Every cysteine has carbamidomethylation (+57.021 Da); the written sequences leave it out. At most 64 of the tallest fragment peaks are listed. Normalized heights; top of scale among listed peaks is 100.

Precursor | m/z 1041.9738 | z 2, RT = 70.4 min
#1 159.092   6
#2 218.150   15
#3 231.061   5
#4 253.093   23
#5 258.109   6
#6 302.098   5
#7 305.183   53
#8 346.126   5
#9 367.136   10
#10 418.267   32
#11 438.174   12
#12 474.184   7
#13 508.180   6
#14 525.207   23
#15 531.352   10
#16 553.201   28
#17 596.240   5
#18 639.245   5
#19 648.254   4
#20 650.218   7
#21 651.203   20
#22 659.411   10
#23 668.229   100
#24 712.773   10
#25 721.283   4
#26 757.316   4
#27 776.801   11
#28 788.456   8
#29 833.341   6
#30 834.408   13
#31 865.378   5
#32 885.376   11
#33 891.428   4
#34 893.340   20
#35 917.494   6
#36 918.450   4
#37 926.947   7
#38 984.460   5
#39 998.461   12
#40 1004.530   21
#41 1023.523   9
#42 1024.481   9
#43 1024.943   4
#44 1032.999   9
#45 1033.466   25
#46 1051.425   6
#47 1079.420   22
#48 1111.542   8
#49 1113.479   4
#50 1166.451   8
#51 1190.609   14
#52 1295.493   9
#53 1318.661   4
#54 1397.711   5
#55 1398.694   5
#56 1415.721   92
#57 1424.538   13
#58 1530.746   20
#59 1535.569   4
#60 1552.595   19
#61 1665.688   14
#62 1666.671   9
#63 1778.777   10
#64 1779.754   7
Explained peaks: 218.15 is y2, 305.18 is y3, 418.27 is y4, 531.35 is y5, 659.41 is y6, 788.46 is y7, 917.49 is y8, 1004.53 is y9, 1190.61 is y10, 1318.66 is y11, 1415.72 is y12, 1530.75 is y13, 834.41 is y14^2, 891.43 is y15^2, 926.95 is y16^2, 984.46 is y17^2, 231.06 is b2, 302.10 is b3, 553.20 is b5, 668.23 is b6, 893.34 is b8, 1079.42 is b9, 1166.45 is b10, 1295.49 is b11, 648.25 is b11^2, 1424.54 is b12, 712.77 is b12^2, 1552.60 is b13, 776.80 is b13^2, 1665.69 is b14, 833.34 is b14^2, 1778.78 is b15, 1397.71 is y12-18, 1398.69 is y12-17, 650.22 is b6-18, 651.20 is b6-17, 639.25 is b11-18^2, 1535.57 is b13-17, 525.21 is a5, 1051.43 is a9, 1033.47 is precursor-17^2, 253.09 is HD internal, 258.11 is EQ internal, 346.13 is SEE internal, 367.14 is NHD internal, 438.17 is DANH internal, 474.18 is SEEQ internal, 757.32 is PQWSEE internal, 159.09 is imm. W
Best candidate: DDANHDPQWSEEQIISAK
Assignment confidence: near certain, 99%
Calculated monoisotopic mass: 2081.9290 Da; Error: +1.9 ppm; Measured neutral mass: 2081.933 Da

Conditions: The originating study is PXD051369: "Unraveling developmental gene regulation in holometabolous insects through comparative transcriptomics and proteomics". Source species: Bombyx mori. Experimental condition: material: whole animal; time: pupa, day 3 post-pupation; stage: pupa. Enzymatic digestion was performed using trypsin. Spectra from Orbitrap Exploris 480, fragmentation method HCD.